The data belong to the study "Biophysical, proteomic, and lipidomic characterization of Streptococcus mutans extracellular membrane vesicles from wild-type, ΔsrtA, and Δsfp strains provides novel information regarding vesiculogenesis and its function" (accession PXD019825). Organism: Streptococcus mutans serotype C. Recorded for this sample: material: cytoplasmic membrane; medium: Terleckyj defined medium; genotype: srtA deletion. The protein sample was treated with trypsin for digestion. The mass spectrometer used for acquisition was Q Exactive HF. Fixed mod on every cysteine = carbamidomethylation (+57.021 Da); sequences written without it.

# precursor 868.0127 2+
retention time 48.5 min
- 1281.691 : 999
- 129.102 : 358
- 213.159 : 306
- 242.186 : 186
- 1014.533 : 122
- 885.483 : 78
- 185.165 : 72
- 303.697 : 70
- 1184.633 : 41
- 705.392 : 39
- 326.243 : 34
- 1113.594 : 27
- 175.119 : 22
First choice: VLLKPAVEGAGVAAGGAVR, 0.90
PTMs: none; Calculated mass: 1734.0152 Da; Share of listed intensity explained: 82%; Protein match: Small ribosomal subunit protein uS5 (rpsE, P59125); Location: 93-111; Precursor neutral mass: 1734.011 Da
Peak assignments:
1281.691	y15
213.159	b2
242.186	int LK
1014.533	y12
885.483	y11
185.165	a2
1184.633	y14
705.392	y16++
326.243	b3
1113.594	y13
175.119	y1